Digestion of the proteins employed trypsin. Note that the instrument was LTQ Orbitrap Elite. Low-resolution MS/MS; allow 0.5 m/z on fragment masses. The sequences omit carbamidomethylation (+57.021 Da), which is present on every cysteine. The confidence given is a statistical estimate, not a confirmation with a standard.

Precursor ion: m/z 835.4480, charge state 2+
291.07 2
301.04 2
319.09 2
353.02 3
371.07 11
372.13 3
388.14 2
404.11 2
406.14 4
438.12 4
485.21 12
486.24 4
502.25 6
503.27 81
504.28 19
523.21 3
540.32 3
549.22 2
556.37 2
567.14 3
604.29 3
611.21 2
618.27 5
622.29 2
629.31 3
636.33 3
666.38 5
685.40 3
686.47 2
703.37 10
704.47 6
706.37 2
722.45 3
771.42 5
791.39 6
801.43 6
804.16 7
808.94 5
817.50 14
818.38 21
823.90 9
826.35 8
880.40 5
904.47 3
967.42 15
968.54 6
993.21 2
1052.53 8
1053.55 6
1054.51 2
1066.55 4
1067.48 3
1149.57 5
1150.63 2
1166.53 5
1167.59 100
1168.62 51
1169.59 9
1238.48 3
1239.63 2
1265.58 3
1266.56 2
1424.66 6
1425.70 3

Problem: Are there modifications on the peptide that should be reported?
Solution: Yes. Mods: a SILAC label on K2 and a SILAC label on K16.

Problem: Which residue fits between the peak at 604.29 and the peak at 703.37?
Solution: Observed difference: 99.08. Matching residue: valine (V). Residue mass: 99.07.

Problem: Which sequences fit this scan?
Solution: LK(+4.03)GEATVSFDDPPSAK(+4.03) (firm)

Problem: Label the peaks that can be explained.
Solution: y3-H2O (291.07), y4-H2O (388.14), y4 (406.14), b5-H2O or y5-H2O (485.21), y5 or b5 (503.27), b6 (604.29), y6 (618.27), b7-H2O (685.40), b7 (703.37), precursor-H2O++ (826.35), y8 (880.40), y9 (967.42), y9 isotope (968.54), b10 (1052.53), b10 isotope (1053.55), y10 (1066.55), y10 isotope (1067.48), y11 (1167.59), y11 isotope (1168.62), y14 (1424.66), y14 isotope (1425.70)